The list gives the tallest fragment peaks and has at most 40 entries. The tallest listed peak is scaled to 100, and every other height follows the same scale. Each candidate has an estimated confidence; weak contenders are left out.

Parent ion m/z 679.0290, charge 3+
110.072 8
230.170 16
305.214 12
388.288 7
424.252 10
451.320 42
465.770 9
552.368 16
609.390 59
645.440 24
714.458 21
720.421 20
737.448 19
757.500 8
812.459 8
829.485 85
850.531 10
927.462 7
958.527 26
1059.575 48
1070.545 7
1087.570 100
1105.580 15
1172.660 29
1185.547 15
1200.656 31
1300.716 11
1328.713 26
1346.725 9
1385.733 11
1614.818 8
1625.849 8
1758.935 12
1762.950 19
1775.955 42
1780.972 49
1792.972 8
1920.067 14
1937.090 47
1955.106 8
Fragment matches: 1087.570 is b7-H3PO4, 829.485 is b5-H3PO4, 609.390 is y3, 451.320 is y1, 1200.656 is b8-H3PO4, 1328.713 is b9-H3PO4, 958.527 is b6-H3PO4, 645.440 is b3, 714.458 is b4-H3PO4, 720.421 is y4-NH3, 737.448 is y4, 552.368 is y2, 1185.547 is b7, 305.214 is whole tag, 1385.733 is b10-H3PO4, 850.531 is y5, 927.462 is b5
Best candidate: [+304.2071]-RIAS[+79.9663]DEEIQGTK[+304.2071]
Confidence: confident
Modified residues: a TMTpro tag on the N-terminus, phosphorylation on S4 and a TMTpro tag on K12
Molecular formula: C71[13C]14H146N19[15N]4O31P
Precursor mass error: +0.4 ppm
Explained intensity: 57%
Bonds covered: 7 of 11
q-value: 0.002
Termini: one end was not made by the enzyme
Stretches of unproven order: R1-A3, S4-D5

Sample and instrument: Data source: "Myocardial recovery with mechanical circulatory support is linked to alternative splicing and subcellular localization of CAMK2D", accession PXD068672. Sample origin: Homo sapiens. Sample conditions: material: left ventricular myocardium. Digestion: trypsin. Instrument of acquisition: Q Exactive HF-X. Fragment peaks have been charge-reduced to 1+ wherever their charge could be determined.